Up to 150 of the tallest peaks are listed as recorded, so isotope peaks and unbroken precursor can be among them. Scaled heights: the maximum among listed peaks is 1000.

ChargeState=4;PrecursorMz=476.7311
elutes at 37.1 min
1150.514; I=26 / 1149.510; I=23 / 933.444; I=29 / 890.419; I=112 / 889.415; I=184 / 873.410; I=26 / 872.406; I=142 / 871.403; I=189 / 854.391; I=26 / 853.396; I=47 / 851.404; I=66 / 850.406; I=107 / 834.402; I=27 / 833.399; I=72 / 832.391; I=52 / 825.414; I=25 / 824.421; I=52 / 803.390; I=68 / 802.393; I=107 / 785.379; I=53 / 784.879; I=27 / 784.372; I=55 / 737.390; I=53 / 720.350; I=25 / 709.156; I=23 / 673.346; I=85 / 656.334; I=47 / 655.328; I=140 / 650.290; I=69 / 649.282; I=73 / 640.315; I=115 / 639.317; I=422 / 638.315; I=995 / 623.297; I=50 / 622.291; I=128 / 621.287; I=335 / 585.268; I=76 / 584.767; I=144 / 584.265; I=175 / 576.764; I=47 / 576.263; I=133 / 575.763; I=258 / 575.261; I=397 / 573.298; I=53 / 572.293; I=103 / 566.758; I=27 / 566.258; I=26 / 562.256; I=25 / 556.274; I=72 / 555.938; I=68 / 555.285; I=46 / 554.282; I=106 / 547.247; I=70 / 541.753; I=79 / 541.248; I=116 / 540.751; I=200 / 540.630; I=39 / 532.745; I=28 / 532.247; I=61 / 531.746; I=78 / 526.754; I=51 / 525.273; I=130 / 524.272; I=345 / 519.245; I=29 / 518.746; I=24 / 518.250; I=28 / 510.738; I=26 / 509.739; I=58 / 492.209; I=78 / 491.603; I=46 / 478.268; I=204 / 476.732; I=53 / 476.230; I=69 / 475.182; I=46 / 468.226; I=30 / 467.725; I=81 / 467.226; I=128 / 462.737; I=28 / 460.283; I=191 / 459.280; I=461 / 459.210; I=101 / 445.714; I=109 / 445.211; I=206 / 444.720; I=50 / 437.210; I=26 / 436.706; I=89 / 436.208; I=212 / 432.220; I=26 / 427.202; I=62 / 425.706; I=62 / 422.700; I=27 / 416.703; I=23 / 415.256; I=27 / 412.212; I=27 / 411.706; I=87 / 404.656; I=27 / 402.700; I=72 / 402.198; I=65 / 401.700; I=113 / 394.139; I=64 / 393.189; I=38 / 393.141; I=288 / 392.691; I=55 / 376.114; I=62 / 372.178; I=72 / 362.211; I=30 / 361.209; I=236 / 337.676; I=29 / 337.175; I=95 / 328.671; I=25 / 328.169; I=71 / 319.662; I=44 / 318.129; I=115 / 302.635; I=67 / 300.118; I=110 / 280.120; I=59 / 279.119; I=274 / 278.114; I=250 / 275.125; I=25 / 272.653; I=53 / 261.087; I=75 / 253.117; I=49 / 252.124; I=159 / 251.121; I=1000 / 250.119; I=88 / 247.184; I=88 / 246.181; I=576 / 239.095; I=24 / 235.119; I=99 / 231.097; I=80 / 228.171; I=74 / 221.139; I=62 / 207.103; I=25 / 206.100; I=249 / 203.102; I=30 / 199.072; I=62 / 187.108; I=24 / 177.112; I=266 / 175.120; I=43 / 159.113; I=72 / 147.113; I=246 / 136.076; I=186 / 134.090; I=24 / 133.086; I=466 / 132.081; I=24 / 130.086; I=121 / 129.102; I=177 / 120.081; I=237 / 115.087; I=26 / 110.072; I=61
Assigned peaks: 147.113 = y1+, 246.181 = y2+, 361.209 = y3+, 524.272 = y4+, 638.315 = y5+, 319.662 = y5++, 737.390 = y6+, 824.421 = y7+, 279.119 = b2+, 850.406 = b7+, 425.706 = b7++, 540.751 = b9++, 584.265 = b10++, 129.102 = y1-H2O+, 130.086 = y1-NH3+, 228.171 = y2-H2O+, 621.287 = y5-NH3+, 720.350 = y6-NH3+, 519.245 = y9-NH3++, 832.391 = b7-H2O+, 416.703 = b7-H2O++, 933.444 = b8-H2O+, 467.226 = b8-H2O++, 531.746 = b9-H2O++, 1149.510 = b10-H2O+, 575.261 = b10-H2O++, 251.121 = a2+, 476.732 = precursor++++, 159.113 = int(SV-CO), 187.108 = int(SV), 203.102 = int(TE-CO), 231.097 = int(TE), 235.119 = int(PH), 250.119 = int(NY-CO), 275.125 = int(HH), 278.114 = int(NY), 300.118 = int(TES-H2O), 318.129 = int(TES), 372.178 = int(PHH), 393.141 = int(NYD), 459.210 = int(PHHS), 492.209 = int(VNYD), 572.293 = int(PHHSI), 673.346 = int(PHHSIT), 110.072 = immonium H, 120.081 = immonium F, 136.076 = immonium Y, 247.184 = y2+ M+1, 252.124 = a2+ M+1, 280.120 = b2+ M+1, 362.211 = y3+ M+1, 467.725 = b8-H2O++ M+1, 468.226 = b8-H2O++ M+2, 525.273 = y4+ M+1, 532.247 = b9-H2O++ M+1, 532.745 = b9-H2O++ M+2, 541.248 = b9++ M+1, 541.753 = b9++ M+2, 573.298 = int(PHHSI) M+1, 575.763 = b10-H2O++ M+1, 576.263 = b10-H2O++ M+2, 576.764 = b10-H2O++ M+3, 584.767 = b10++ M+1, 585.268 = b10++ M+2, 622.291 = y5-NH3+ M+1, 623.297 = y5-NH3+ M+2, 639.317 = y5+ M+1, 640.315 = y5+ M+2, 851.404 = b7+ M+1, 1150.514 = b10-H2O+ M+1
Peptide: MFPHHSITESVNYDVK - 99%
Mods: none | Elemental formula: C85H126N22O26S | Cleavages seen: 9 of 15 | Protein: Nuclear pore complex protein Nup133 (NUP133, Q8WUM0) | Position in protein: 67-82 | Protein's organism: Homo sapiens | Stretches of unproven order: M1-F2, P3-I7, T8-E9

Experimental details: The sample comes from Homo sapiens. The enzyme used for digestion was trypsin. Precursor fragmentation: HCD.